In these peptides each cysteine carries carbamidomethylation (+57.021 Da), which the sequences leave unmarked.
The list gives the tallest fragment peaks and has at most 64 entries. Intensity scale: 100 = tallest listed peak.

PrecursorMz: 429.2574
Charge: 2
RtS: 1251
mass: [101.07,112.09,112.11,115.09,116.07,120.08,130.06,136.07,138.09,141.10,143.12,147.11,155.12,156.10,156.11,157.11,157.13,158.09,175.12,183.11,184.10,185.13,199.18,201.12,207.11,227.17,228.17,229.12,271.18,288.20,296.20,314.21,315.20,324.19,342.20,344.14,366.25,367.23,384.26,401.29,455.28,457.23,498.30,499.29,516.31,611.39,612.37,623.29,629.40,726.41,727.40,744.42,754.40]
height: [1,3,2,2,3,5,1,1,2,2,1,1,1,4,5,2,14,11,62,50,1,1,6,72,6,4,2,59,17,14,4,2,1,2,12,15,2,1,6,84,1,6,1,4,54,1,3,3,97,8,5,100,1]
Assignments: [(112.09, "immonium R-NH3"), (157.11, "y1-H2O"), (158.09, "y1-NH3"), (175.12, "y1"), (199.18, "internal-LL-CO"), (201.12, "a2"), (227.17, "internal-LL"), (229.12, "b2"), (271.18, "y2-NH3"), (288.20, "y2"), (314.21, "a3"), (315.20, "y5 2+"), (324.19, "b3-H2O"), (342.20, "b3"), (344.14, "internal-DLD"), (384.26, "y3-NH3"), (401.29, "y3"), (455.28, "internal-LDLL"), (457.23, "b4"), (498.30, "y4-H2O"), (499.29, "y4-NH3"), (516.31, "y4"), (611.39, "y5-H2O"), (612.37, "y5-NH3"), (629.40, "y5"), (726.41, "y6-H2O"), (744.42, "y6")]
Call: LDLDLLR
Probability: 0.98
Modifications: none; Calculated mass: 856.5018 Da; Share of listed intensity explained: 84%; Bond coverage: 6 of 6; Precursor neutral mass: 856.500 Da; Stretches of unproven order: none

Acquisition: The peptides result from digestion with trypsin. Acquisition: HCD on Q Exactive HF.